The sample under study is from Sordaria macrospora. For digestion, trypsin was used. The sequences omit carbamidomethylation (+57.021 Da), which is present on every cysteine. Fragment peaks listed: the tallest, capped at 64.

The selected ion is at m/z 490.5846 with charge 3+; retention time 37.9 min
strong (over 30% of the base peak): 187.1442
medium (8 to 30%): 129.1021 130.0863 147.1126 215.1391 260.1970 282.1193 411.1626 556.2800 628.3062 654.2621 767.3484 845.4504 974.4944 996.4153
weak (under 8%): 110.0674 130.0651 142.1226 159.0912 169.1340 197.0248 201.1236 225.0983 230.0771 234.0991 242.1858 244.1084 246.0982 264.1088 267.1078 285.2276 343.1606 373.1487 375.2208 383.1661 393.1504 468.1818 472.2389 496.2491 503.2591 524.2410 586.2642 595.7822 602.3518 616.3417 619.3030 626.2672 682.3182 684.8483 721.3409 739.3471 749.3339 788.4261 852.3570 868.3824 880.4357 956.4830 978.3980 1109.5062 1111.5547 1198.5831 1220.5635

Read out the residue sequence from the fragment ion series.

Precursor m/z 490.5846, charge 3+, neutral mass 1468.732 Da.

y series, C-terminal residue first, counted from water plus a proton (19.018):
y1 147.1126: +128.0948 = K
y2 260.1970: +113.0844 = L/I
y3 375.2208: +115.0238 = D
y5 602.3518: +227.1310 = a gap (could be A + R, or L/I + N, or Q + V, in either order)
y6 788.4261: +186.0743 = W
y7 845.4504: +57.0243 = G
y8 974.4944: +129.0440 = E
y9 1111.5547: +137.0603 = H
y10 1198.5831: +87.0284 = S
From the last y ion to the intact peptide (MH+): 271.16 = a stretch that the mass alone does not identify

From the N-terminus, the b series, with one proton (1.007) as its origin:
b2 215.1391: +214.1318 = a gap (could be L/I + T, in either order)
b(n) 496.2491: +281.1100 = a stretch that the mass alone does not identify
b(n) 682.3182: +186.0691 = a gap (could be W, or A + D, or E + G, in either order)

From b 215.1391, y 1198.5831 and the neutral mass: 57.02 = G

From these steps alone: <214.1318>GSHEGW<227.1310>DLK. L = Leu or Ile.

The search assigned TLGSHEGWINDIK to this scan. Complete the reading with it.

214.1318 = TL (calculated 214.132)
227.1310 = IN (calculated 227.127)
The peptide's calculated mass is 1468.731 Da.

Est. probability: 99%
Peaks accounted for: y1-H2O at 129.10, y1-NH3 at 130.09, y1 at 147.11, W immonium at 159.09, a2 at 187.14, b2 at 215.14, SH internal at 225.10, ND internal at 230.08, y2-H2O at 242.19, GW internal at 244.11, y2 at 260.20, GSH-H2O internal at 264.11, HE internal at 267.11, GSH internal at 282.12, IND internal at 343.16, EGW internal at 373.15, y3 at 375.22, GSHE internal at 411.16, y4-NH3 at 472.24, b5 at 496.25, y9(2+) at 556.28, y5 at 602.35, y11-H2O(2+) at 619.30, y11(2+) at 628.31, b7 at 682.32, y12(2+) at 684.85, y6 at 788.43, y7 at 845.45, y8-H2O at 956.48, y8 at 974.49, y9 at 1111.55, y10 at 1198.58